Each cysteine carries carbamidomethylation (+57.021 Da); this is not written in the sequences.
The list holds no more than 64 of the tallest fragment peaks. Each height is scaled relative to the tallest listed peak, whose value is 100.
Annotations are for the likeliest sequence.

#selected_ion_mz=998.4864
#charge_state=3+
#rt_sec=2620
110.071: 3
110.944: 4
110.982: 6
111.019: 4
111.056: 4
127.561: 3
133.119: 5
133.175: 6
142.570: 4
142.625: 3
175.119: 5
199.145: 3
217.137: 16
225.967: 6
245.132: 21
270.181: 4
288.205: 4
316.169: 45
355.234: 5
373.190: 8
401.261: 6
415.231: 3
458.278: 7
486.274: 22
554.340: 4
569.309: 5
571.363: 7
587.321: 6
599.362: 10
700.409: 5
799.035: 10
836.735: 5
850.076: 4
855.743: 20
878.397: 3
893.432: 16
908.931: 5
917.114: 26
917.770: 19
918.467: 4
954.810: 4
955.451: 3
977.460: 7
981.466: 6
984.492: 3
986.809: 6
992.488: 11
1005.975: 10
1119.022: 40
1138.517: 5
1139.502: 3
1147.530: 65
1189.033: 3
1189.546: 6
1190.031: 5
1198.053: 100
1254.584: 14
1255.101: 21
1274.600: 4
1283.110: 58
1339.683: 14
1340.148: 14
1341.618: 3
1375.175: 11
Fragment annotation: y1 +R (175.119) | y15++ (908.931) | y16++ +H (977.460) | y17++ +G (1005.975) | y19++ +PE (1119.022) | y20++ +G (1147.530) | y21++ +T (1198.053) | y22++ +I (1254.584) | y23++ +G (1283.110) | y24+++ +L (893.432) | y25++ +A (1375.175) | y25+++ (917.114) | y26+++ +L (954.810) | b2 +ML (245.132) | b3 +A (316.169) | b5 +LG (486.274) | b6 +I (599.362) | b7 +T (700.409) | y20-H2O++ (1138.517) | y21-H2O++ (1189.033) | y21-NH3++ (1189.546) | y23-NH3++ (1274.600) | a2 (217.137) | a5 (458.278) | a6 (571.363) | p-H2O+++ (992.488) | internal LALG (355.234) | Imm-H (110.071)
Best match: MLALGITGPEGHELCRPEEVEAEATQR
Conf.: 90%
Chemical formula: C125H205N37O44S2
Mass error: -0.3 ppm
Matched intensity: 70%
Bonds covered: 12 of 26
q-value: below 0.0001
Neutral mass: 2992.437 Da
Stretches of unproven order: P9-E10, E13-Q26

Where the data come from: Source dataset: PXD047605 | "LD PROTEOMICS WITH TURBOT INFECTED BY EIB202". The material is from Scophthalmus maximus. Digestion protease: trypsin. Acquired on Q Exactive HF with HCD.